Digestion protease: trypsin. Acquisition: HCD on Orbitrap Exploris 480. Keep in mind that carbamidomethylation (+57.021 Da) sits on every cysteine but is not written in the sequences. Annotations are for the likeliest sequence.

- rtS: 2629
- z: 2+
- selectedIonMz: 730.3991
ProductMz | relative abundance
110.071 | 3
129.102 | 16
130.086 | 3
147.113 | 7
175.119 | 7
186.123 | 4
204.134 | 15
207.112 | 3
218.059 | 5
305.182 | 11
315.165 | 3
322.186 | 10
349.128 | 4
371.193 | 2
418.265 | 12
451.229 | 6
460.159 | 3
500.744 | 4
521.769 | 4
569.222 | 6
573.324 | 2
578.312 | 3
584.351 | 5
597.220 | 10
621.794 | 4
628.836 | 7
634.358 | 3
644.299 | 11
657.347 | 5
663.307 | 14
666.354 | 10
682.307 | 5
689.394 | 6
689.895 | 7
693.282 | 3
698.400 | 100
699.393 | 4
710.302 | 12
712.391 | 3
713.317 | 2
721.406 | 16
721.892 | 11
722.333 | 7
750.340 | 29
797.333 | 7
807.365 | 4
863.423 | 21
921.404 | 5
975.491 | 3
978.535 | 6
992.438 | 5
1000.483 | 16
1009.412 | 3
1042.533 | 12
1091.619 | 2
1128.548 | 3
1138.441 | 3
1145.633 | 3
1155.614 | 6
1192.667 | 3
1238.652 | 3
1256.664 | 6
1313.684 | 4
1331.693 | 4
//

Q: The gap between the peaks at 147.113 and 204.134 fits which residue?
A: A gap of 57.021 fits glycine (G), residue mass 57.021.

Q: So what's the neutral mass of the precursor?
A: It comes to 1458.784 Da, via (m/z − 1.00728) × 2.

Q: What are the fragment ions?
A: y1 +K (147.113), y2 +G (204.134), y3 +T (305.182), y4 +L (418.265), y10 (1145.633), y10²⁺ (573.324), y12 +GE (1331.693), y12²⁺ (666.354), b2 +KG (186.123), b3 +E (315.165), b5 +LR (584.351), b9 (1042.533), b9²⁺ (521.769), b10 +L (1155.614), b10²⁺ (578.312), b11 +T (1256.664), b11²⁺ (628.836), b12 +G (1313.684), b12²⁺ (657.347), y1-H2O (129.102), y1-NH3 (130.086), b9-CH4SO (978.535), b10-CH4SO (1091.619), b11-CH4SO (1192.667), b11-H2O (1238.652), p-CH4SO²⁺ (698.400), p-NH3²⁺ (721.892)

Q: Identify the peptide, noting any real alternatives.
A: KGELRPM(+15.99)VDLTGK
Match probability: 99%
Looks chimeric with: AYSM(+15.99)ANYPAEGDR, 2+, precursor 730.81. Ions: y1 (175.119), y6 (644.299), y7 (807.365), y8 (921.404), y9 (992.438)